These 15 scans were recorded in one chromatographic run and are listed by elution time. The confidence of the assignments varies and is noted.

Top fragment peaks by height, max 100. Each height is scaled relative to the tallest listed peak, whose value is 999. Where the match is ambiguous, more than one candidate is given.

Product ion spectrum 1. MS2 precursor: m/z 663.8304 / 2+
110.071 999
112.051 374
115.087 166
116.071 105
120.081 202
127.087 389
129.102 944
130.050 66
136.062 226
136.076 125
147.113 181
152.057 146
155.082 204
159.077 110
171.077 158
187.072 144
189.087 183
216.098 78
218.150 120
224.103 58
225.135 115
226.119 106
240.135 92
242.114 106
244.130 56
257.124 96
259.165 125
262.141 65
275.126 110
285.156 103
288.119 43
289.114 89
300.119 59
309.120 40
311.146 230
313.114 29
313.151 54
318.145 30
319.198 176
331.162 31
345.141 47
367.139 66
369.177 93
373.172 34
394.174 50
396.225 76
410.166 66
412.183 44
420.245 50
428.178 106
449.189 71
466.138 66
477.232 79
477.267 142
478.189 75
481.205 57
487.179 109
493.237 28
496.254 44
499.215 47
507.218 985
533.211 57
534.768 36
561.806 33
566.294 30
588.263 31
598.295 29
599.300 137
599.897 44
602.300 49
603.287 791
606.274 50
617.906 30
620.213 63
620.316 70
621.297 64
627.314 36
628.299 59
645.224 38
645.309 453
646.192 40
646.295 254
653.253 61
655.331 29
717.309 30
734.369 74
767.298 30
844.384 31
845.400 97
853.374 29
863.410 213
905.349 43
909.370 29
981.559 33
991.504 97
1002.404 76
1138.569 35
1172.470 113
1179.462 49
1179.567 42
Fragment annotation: 129.10 is y1-H2O | 863.41 is y7 | 120.08 is imm F | 189.09 is b2 | 147.11 is y1 | 171.08 is b2-H2O | 845.40 is y7-H2O | 991.50 is y8 | 477.23 is y4 | 734.37 is y6 | 620.32 is y10^2 | 262.14 is y2 | 244.13 is y2-H2O | 606.27 is y5 | 496.25 is y8^2 | 1138.57 is y9 | 373.17 is y3-NH3 | 588.26 is y5-H2O | 318.15 is b3-H2O
Call: STFKEKESQDK (0.90)
Share of listed intensity explained: 21%

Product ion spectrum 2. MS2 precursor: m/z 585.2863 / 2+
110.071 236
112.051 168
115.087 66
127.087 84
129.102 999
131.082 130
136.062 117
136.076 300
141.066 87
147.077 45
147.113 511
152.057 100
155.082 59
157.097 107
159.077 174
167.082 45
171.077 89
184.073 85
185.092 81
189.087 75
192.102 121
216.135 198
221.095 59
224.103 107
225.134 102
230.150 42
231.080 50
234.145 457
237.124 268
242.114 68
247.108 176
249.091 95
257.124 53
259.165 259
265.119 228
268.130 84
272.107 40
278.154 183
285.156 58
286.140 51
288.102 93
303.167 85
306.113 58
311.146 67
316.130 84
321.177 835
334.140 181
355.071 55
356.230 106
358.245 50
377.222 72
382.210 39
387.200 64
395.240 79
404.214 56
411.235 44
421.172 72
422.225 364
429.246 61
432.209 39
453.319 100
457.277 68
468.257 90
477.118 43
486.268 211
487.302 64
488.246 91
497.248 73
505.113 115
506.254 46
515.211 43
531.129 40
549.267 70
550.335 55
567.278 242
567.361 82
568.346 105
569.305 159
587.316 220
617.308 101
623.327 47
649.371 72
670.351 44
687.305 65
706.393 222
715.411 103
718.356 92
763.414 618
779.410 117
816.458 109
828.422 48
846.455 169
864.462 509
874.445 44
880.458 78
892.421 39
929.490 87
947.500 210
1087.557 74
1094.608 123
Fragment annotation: 129.10 is y1-H2O | 763.41 is y8 | 147.11 is y1 | 864.46 is y9 | 706.39 is y7 | 947.50 is y10-CH4SO | 278.15 is y2 | 159.08 is b2 | 846.46 is y9-H2O | 131.08 is a2 | 288.10 is b3-H2O | 141.07 is b2-H2O | 497.25 is y10-H2O^2 | 649.37 is y6 | 377.22 is y3 | 242.11 is b3-CH4SO | 306.11 is b3 | 828.42 is b10-CH4SO | 506.25 is y10^2 | 892.42 is b10 | 382.21 is y8^2
Call: GTM(ox)TGGGSKVMK (0.99)
Share of listed intensity explained: 32%

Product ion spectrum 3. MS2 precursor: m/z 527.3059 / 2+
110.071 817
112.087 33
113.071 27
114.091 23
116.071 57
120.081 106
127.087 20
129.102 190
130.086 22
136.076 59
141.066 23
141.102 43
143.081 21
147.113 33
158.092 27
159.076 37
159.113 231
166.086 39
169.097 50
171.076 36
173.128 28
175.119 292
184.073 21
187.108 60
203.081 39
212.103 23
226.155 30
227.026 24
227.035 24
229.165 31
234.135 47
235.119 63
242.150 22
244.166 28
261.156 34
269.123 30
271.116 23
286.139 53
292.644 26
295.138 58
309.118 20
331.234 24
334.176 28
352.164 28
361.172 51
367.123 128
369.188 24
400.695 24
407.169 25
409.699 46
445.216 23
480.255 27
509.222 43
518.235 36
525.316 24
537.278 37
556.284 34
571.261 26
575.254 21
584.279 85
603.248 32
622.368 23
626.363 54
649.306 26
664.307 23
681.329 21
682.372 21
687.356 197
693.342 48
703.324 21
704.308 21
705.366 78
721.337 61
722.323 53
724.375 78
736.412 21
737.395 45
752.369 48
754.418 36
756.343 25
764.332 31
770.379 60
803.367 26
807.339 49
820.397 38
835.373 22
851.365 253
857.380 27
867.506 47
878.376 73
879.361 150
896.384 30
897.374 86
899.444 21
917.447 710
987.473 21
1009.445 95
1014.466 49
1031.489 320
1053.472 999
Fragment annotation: 110.07 is imm H | 159.11 is a2 | 129.10 is y1-H2O | 705.37 is b7-H2O | 187.11 is b2 | 626.36 is y6 | 169.10 is b2-H2O | 867.51 is y8 | 737.40 is y7-NH3 | 754.42 is y7 | 147.11 is y1 | 525.32 is y5 | 331.23 is y3 | 130.09 is y1-NH3 | 736.41 is y7-H2O
Call: SVIQTGHLAK (0.99)
Share of listed intensity explained: 23%
Apparently also in the isolation window: HPDRSQPAF, 2+, precursor 527.76. Ions: 166.09 is y1 | 235.12 is b2 | 334.18 is y3 | 721.34 is b6 | 820.40 is y7 | 917.45 is y8

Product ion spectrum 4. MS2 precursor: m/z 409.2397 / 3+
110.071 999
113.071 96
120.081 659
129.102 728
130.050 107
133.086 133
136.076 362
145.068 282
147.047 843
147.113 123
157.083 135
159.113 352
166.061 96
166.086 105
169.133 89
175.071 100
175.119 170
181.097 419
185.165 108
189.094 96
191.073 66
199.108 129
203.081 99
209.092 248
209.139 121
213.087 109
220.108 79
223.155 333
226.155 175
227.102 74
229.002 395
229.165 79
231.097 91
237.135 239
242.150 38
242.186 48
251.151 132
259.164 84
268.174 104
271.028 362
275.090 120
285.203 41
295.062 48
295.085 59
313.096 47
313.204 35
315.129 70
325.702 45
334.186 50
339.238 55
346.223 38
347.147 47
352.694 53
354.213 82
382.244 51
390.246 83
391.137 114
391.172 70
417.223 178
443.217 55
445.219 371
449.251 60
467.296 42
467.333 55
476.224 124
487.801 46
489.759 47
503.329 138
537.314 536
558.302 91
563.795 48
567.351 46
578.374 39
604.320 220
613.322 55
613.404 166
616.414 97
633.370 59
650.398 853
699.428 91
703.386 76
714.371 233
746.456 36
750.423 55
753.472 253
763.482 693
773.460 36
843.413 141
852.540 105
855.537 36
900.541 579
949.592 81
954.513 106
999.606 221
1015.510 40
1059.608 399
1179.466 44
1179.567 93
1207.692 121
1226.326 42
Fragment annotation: 110.07 is imm H | 650.40 is y5 | 763.48 is y6 | 120.08 is imm F | 900.54 is y7 | 537.31 is y4 | 445.22 is b4-H2O | 209.09 is b2-H2O | 999.61 is y8 | 199.11 is a2 | 166.09 is y1 | 558.30 is b5-H2O | 227.10 is b2 | 633.37 is y5-NH3 | 382.24 is y6^2 | 334.19 is PVH internal | 325.70 is y5^2 | 746.46 is y6-NH3
Call: EPVHILKRSF (0.99)
Share of listed intensity explained: 34%

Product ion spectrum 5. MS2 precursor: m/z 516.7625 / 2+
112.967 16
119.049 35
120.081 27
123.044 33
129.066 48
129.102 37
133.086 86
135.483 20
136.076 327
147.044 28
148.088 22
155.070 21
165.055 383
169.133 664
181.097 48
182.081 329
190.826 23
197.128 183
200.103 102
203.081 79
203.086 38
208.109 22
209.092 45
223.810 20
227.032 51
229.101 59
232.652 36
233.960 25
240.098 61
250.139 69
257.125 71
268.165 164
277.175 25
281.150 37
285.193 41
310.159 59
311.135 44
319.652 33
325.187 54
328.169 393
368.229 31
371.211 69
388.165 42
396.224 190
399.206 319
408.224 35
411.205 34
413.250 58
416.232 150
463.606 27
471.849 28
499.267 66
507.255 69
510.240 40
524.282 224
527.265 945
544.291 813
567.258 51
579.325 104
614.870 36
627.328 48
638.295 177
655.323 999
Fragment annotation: 655.32 is b6 | 527.27 is b5 | 169.13 is PV-CO internal | 328.17 is b3 | 182.08 is y1 | 136.08 is imm Y | 399.21 is b4 | 524.28 is PVAQQ internal | 396.22 is PVAQ internal | 197.13 is PV internal | 638.30 is b6-NH3 | 268.17 is PVA internal | 200.10 is AQ internal | 257.13 is QQ internal | 371.21 is a4 | 499.27 is a5 | 229.10 is b2 | 310.16 is b3-H2O | 325.19 is QPV internal | 627.33 is a6 | 510.24 is b5-NH3 | 281.15 is y2
Call: MPVAQQPVY (0.99)
Share of listed intensity explained: 66%

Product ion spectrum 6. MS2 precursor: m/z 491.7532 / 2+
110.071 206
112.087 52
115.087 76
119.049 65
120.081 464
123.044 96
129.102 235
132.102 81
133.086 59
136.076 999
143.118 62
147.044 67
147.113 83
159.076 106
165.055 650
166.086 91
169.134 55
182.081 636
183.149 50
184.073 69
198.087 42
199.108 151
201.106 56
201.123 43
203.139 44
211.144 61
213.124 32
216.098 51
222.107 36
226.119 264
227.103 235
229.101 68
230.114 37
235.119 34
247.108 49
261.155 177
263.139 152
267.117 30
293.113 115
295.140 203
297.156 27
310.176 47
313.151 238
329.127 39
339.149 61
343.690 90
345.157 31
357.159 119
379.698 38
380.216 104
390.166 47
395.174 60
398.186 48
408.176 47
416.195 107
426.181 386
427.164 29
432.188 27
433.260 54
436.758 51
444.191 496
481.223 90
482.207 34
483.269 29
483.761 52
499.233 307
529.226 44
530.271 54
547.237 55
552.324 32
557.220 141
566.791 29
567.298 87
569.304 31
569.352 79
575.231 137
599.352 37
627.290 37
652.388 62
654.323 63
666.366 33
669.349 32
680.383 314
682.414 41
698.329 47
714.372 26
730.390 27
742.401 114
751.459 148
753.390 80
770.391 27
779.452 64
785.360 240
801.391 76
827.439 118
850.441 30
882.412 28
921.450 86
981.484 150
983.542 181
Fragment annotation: 136.08 is imm Y | 129.10 is y1-H2O | 159.08 is b2 | 147.11 is y1 | 753.39 is y6 | 654.32 is y5 | 310.18 is y2 | 230.11 is b3
Call: SAAVTGWYK (0.85)
Share of listed intensity explained: 14%

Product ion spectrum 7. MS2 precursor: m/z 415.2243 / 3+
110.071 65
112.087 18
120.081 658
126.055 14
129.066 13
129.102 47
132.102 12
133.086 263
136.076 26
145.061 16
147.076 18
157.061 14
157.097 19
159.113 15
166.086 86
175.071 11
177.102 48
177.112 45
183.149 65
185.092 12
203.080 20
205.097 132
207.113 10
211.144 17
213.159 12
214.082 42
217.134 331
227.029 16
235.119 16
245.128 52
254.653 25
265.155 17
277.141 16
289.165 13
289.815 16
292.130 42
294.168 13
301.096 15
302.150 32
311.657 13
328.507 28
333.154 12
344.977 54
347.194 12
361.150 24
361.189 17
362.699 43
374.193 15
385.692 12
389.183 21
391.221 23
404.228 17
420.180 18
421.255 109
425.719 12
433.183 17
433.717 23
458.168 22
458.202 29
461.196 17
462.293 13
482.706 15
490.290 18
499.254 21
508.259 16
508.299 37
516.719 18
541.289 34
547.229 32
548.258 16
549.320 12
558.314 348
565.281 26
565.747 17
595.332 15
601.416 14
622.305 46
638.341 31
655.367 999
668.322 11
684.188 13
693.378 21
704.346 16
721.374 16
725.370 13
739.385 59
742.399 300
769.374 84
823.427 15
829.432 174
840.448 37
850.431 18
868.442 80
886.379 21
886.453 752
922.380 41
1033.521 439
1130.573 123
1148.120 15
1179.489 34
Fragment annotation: 655.37 is y5 | 886.45 is y8 | 120.08 is imm F | 1033.52 is y9 | 558.31 is y4 | 217.13 is PF-CO internal | 742.40 is y6 | 829.43 is y7 | 205.10 is FG internal | 1130.57 is y10 | 421.26 is y3 | 166.09 is y1 | 868.44 is y8-H2O | 110.07 is imm H | 183.15 is a2 | 245.13 is PF internal | 177.10 is FG-CO internal | 362.70 is y6-H2O^2 | 292.13 is FGS internal | 541.29 is y4-NH3 | 302.15 is PFG internal | 638.34 is y5-NH3 | 391.22 is PHR internal | 389.18 is PFGS internal | 157.10 is SP-CO internal | 112.09 is imm R-NH3 | 490.29 is PHRV internal | 147.08 is SS-CO internal | 265.16 is y2 | 211.14 is b2 | 404.23 is y3-NH3 | 235.12 is PH internal | 145.06 is GS internal | 508.26 is y9-H2O^2 | 157.06 is SS-H2O internal | 294.17 is HR internal | 725.37 is y6-NH3 | 185.09 is SP internal | 175.07 is SS internal
Call: LPFGSSPHRVF (0.99)
Share of listed intensity explained: 76%

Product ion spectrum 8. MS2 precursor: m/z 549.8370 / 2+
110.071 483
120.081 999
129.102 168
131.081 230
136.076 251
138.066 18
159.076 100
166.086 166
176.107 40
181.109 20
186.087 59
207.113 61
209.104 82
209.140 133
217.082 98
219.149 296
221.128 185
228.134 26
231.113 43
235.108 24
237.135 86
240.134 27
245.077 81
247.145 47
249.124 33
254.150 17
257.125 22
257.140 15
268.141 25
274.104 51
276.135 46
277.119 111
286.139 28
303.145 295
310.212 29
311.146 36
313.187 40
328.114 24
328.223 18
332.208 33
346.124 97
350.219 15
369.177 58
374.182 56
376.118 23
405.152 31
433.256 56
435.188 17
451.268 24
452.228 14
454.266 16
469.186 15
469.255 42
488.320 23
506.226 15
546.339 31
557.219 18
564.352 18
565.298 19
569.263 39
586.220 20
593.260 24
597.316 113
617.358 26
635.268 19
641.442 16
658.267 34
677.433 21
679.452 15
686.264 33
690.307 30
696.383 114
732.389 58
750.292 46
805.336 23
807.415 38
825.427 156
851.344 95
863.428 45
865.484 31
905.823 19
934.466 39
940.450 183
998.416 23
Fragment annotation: 120.08 is imm F | 110.07 is imm H | 166.09 is y1 | 209.14 is a2 | 277.12 is y2-NH3 | 237.14 is b2 | 433.26 is b4-H2O | 276.14 is y2-H2O | 332.21 is b3-H2O | 546.34 is b5-H2O | 310.21 is LTL-H2O internal | 451.27 is b4 | 677.43 is b6 | 328.22 is LTL internal | 564.35 is b5 | 350.22 is b3
Call: HVLTLIKQF (0.99)
Share of listed intensity explained: 35%

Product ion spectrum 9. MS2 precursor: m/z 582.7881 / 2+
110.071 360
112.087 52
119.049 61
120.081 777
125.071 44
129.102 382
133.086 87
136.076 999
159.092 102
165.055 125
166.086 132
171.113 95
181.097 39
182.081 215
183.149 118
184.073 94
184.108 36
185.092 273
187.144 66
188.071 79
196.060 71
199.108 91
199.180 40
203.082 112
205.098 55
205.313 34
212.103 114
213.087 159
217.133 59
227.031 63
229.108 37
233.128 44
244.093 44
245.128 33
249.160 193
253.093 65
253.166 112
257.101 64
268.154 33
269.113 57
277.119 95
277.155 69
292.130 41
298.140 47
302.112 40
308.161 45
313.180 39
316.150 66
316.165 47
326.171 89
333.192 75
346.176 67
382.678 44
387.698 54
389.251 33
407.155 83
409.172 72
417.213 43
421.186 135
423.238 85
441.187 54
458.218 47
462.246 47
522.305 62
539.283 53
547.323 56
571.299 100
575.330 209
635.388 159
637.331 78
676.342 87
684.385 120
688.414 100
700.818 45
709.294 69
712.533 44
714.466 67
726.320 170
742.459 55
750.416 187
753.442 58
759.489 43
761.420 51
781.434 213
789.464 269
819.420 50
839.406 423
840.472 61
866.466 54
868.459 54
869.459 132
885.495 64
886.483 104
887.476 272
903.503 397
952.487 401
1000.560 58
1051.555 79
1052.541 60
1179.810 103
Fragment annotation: 136.08 is imm Y | 839.41 is y6 | 952.49 is y7 | 185.09 is a2 | 182.08 is y1 | 781.43 is b6 | 726.32 is y5 | 213.09 is b2 | 159.09 is imm W | 571.30 is IRWD internal | 326.17 is b3 | 709.29 is y5-NH3 | 753.44 is a6 | 269.11 is y2 | 112.09 is imm R-NH3 | 308.16 is b3-H2O
Call: DPLIRWDSY (0.99)
Share of listed intensity explained: 29%
Apparently also in the isolation window: YPNTLLRTW, 2+, precursor 582.31. Ions: 205.10 is y1 | 462.25 is y3 | 575.33 is y4 | 688.41 is y5 | 789.46 is y6 | 903.50 is y7 | 1000.56 is y8

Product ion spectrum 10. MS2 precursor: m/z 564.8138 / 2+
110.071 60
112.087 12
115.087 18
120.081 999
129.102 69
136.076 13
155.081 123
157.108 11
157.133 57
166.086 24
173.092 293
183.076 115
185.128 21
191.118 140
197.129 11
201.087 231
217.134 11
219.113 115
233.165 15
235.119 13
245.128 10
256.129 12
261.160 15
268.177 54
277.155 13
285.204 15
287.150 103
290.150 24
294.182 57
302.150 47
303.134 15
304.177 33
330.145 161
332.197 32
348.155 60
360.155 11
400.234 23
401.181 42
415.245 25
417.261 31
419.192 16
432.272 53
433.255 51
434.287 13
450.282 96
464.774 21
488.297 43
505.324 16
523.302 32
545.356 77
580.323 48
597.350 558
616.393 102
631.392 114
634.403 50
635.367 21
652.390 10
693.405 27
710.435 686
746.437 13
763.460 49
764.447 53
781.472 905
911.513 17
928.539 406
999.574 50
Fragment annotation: 120.08 is imm F | 781.47 is y6 | 710.44 is y5 | 597.35 is y4 | 928.54 is y7 | 173.09 is a2 | 201.09 is b2 | 330.15 is b3-H2O | 191.12 is AF-CO internal | 183.08 is b2-H2O | 219.11 is AF internal | 450.28 is y3 | 545.36 is IFRK internal | 348.16 is b3 | 294.18 is y2 | 157.13 is AI-CO internal | 432.27 is y3-H2O | 764.45 is y6-NH3 | 433.26 is y3-NH3 | 999.57 is y8 | 580.32 is y4-NH3 | 488.30 is AIFR internal | 401.18 is b4-H2O | 304.18 is FR internal | 332.20 is FAI internal | 417.26 is IFR internal | 693.41 is y5-NH3 | 290.15 is AFA internal | 166.09 is y1 | 185.13 is AI internal | 464.77 is y7^2 | 911.51 is y7-NH3 | 419.19 is b4 | 233.17 is IF-CO internal | 285.20 is RK internal | 261.16 is IF internal | 277.16 is y2-NH3 | 112.09 is imm R-NH3
Call: EAFAIFRKF (0.99)
Share of listed intensity explained: 84%

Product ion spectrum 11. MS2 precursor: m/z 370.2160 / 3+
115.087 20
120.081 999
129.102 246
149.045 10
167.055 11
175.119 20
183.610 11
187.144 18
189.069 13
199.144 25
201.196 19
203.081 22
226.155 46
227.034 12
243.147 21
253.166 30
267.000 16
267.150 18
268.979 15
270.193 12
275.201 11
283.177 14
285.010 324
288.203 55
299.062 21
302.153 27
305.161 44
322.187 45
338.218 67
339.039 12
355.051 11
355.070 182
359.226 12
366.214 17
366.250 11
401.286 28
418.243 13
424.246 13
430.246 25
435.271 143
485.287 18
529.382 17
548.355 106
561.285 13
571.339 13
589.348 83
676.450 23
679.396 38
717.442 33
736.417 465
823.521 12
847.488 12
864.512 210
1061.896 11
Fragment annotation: 120.08 is imm F | 736.42 is y6 | 864.51 is y7 | 435.27 is y3 | 548.36 is y4 | 226.16 is PK internal | 322.19 is y2 | 305.16 is y2-NH3 | 679.40 is y5 | 302.15 is GML internal | 430.25 is b4 | 283.18 is PKG internal | 418.24 is y3-NH3 | 189.07 is GM internal | 561.29 is b5 | 424.25 is y7-NH3^2 | 270.19 is LR internal | 847.49 is y7-NH3
Call: FPKGMLLRF (0.99)
Share of listed intensity explained: 60%

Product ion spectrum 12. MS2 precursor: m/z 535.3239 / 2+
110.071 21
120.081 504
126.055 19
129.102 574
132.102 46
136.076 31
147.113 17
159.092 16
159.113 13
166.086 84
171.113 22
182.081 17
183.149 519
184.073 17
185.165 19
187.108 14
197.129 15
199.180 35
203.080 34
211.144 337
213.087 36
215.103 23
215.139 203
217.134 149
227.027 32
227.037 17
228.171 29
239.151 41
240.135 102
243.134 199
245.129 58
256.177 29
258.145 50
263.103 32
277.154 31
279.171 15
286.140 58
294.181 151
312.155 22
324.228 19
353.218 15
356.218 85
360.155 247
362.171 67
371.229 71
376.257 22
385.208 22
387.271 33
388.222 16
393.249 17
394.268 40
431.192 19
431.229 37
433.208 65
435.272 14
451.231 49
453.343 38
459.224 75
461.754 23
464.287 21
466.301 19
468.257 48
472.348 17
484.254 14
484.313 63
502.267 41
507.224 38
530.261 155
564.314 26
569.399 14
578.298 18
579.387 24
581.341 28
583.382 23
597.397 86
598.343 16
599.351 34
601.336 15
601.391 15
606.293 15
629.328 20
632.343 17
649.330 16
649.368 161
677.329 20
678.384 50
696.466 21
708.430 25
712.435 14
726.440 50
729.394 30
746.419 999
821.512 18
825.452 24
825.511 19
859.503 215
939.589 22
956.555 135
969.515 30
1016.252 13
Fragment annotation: 746.42 is y6 | 183.15 is a2 | 120.08 is imm F | 211.14 is b2 | 859.50 is y7 | 649.37 is y5 | 956.56 is y8 | 166.09 is y1 | 468.26 is PDVR internal | 213.09 is PD internal | 729.39 is y6-NH3 | 256.18 is VR internal | 581.34 is PDVRL internal | 215.10 is DV internal | 312.16 is PDV internal | 324.23 is b3 | 632.34 is y5-NH3 | 279.17 is y2 | 187.11 is DV-CO internal | 435.27 is y3
Call: LPLPDVRLF (0.99)
Share of listed intensity explained: 45%
Apparently also in the isolation window: FPFDVAVKF, 2+, precursor 535.29. Ions: 245.13 is b2 | 294.18 is y2 | 393.25 is y3 | 464.29 is y4 | 507.22 is b4 | 606.29 is b5 | 677.33 is b6 | 678.38 is y6 | 825.45 is y7

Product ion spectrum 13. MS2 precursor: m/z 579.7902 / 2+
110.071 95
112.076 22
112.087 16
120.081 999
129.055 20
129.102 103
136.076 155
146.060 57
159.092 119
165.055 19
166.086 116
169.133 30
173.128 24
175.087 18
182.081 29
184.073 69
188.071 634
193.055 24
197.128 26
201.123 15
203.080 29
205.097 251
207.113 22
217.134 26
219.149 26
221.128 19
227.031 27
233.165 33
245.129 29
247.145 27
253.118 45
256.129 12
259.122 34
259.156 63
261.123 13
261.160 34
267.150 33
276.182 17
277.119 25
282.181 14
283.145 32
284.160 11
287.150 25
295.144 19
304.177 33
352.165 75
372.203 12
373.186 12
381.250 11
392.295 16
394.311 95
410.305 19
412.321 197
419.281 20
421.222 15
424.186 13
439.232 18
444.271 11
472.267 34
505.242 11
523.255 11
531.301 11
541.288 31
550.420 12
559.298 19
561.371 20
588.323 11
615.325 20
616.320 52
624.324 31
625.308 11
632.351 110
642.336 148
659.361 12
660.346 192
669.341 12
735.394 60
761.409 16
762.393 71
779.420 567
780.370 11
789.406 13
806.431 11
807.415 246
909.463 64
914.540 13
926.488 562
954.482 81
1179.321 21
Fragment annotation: 120.08 is imm F | 779.42 is a7 | 926.49 is a8 | 205.10 is y1 | 807.42 is b7 | 660.35 is b6 | 642.34 is b6-H2O | 159.09 is imm W | 632.35 is a6 | 954.48 is b8 | 352.17 is y2 | 472.27 is b4 | 304.18 is b2 | 541.29 is b5-H2O | 287.15 is b2-NH3 | 559.30 is b5 | 276.18 is a2 | 112.09 is imm R-NH3 | 789.41 is b7-H2O | 256.13 is PAS internal | 444.27 is a4 | 531.30 is a5
Call: RFPASTFFW (0.99)
Share of listed intensity explained: 55%

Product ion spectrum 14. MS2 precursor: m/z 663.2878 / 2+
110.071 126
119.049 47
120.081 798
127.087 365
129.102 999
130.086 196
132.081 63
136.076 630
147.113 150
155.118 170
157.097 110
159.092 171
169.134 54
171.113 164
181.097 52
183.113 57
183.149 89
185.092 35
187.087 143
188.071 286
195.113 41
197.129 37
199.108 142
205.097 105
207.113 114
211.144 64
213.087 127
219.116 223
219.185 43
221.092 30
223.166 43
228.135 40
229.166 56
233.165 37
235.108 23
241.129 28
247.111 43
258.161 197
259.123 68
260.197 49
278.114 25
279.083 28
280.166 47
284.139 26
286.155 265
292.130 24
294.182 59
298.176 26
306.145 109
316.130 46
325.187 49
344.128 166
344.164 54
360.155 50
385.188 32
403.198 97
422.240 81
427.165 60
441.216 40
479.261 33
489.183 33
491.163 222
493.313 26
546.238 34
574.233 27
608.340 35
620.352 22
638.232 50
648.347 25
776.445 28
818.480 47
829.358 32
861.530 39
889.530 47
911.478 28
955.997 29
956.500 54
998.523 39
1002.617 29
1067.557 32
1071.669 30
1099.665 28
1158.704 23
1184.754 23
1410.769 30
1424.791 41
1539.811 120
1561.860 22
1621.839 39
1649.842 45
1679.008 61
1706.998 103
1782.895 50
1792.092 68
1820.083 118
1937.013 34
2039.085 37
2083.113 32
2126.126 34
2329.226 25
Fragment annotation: 120.08 is imm F | 286.16 is b2 | 258.16 is a2 | 159.09 is imm W | 187.09 is y1-H2O | 306.15 is y2 | 205.10 is y1 | 403.20 is y3 | 385.19 is y3-H2O | 829.36 is y7-CH4SO
Call: VWFPDM(ox)MPTW (0.45); or VWFPDMM(ox)PTW (0.45)
Positional isomers that this scan does not fully resolve.

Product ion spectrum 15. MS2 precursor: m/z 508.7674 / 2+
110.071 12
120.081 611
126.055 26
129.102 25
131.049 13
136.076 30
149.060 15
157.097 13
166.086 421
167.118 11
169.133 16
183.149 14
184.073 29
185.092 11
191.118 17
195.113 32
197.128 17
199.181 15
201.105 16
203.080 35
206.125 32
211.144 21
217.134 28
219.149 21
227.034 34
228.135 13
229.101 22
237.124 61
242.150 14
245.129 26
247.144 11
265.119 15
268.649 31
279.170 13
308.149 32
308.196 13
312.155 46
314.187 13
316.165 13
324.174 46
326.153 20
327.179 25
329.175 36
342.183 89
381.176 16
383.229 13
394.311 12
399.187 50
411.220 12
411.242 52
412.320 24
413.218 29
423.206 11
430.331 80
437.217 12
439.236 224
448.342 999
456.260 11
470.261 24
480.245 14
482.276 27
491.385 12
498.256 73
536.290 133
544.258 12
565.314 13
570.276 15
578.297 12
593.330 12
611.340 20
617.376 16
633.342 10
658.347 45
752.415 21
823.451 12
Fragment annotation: 120.08 is imm F | 166.09 is y1 | 439.24 is b4 | 536.29 is b5 | 342.18 is b3 | 237.12 is y2 | 411.24 is a4 | 324.17 is b3-H2O | 195.11 is PP internal | 413.22 is PPFA internal | 217.13 is PF-CO internal | 245.13 is PF internal | 229.10 is b2 | 211.14 is PL internal | 201.11 is a2 | 183.15 is PL-CO internal | 316.17 is PFA internal | 314.19 is a3 | 308.20 is PLP internal | 578.30 is y5 | 167.12 is PP-CO internal | 633.34 is b6
Call: MPLPPPFAF (0.99)
Share of listed intensity explained: 47%

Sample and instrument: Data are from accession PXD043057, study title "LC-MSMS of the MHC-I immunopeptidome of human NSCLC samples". This one is from Homo sapiens. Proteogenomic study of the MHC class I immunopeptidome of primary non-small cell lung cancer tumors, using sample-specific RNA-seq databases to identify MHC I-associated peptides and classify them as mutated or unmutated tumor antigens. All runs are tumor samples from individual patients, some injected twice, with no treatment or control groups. Sample conditions: material: lung tumor tissue; clinical group: non-small cell lung carcinoma; extract: MHC class I immunoprecipitation (W6/32), eluted peptides. Protease treatment was omitted before the peptides were measured. Spectra from orbitrap.